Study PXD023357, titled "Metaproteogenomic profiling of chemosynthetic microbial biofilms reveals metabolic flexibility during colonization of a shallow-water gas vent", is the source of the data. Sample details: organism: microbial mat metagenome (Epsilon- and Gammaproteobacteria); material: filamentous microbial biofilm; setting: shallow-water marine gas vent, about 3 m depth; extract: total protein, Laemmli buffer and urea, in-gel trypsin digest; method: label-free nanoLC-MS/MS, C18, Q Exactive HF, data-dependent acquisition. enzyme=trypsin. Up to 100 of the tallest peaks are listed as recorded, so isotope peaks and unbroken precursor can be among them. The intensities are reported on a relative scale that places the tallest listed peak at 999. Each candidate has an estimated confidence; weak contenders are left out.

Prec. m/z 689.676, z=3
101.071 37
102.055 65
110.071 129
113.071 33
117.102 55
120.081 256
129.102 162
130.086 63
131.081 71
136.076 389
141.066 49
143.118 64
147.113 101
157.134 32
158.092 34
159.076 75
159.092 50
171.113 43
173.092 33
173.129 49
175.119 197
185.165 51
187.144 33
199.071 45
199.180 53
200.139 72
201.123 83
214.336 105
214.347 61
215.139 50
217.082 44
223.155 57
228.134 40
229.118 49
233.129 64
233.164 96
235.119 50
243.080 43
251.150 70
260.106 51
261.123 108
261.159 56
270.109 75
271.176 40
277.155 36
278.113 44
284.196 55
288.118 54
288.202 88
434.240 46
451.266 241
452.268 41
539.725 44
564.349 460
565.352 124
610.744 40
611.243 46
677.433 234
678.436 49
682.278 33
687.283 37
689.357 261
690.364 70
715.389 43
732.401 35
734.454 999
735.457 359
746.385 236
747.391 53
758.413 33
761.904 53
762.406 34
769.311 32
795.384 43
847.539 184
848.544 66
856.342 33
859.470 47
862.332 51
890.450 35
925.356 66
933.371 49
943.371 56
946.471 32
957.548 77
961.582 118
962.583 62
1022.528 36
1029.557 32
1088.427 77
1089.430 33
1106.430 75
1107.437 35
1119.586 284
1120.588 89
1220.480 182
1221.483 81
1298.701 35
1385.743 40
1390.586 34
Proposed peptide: ASEAGEHSSSYNLGLLYLR
Posterior probability: 99%
Also possible: -
PTMs: none
Theoretical neutral mass: 2066.0069 Da
Matched intensity: 62%
Bond coverage: 15 of 18
Observed mass: 2066.006 Da
Labelled peaks:
y6: 734.45
y4: 564.35
immonium Y: 136.08
y6 M+1: 735.46
y3: 451.27
y5: 677.43
y1: 175.12
y7: 847.54
b12: 1220.48
immonium H: 110.07
y4 M+1: 565.35
y8: 961.58
y2: 288.20
b12 M+1: 1221.48
b11-H2O: 1088.43
b3-H2O: 270.11
b2: 159.08
b11: 1106.43
int. NL-CO: 200.14
a2: 131.08
y7 M+1: 848.54
b10-H2O: 925.36
immonium E: 102.06
int. LG-CO: 143.12
y8 M+1: 962.58
b10: 943.37
int. LGL: 284.20
b3: 288.12
y13^2+: 761.90
y5 M+1: 678.44
b2-H2O: 141.07
b12^2+ M+1: 611.24
y3-NH3: 434.24
int. SE-H2O: 199.07
int. YN: 278.11
int. SE: 217.08
int. LG: 171.11
y3 M+1: 452.27
y12: 1385.74
b12^2+: 610.74
y2-NH3: 271.18
int. NL: 228.13
b14-NH3^2+: 687.28
int. LY: 277.16
y11: 1298.70
y16^2+: 890.45
b11 M+1: 1107.44
y13^2+ M+1: 762.41
b14: 1390.59
y1-NH3: 158.09
b11-H2O M+1: 1089.43
b9: 856.34
b7: 682.28
b8: 769.31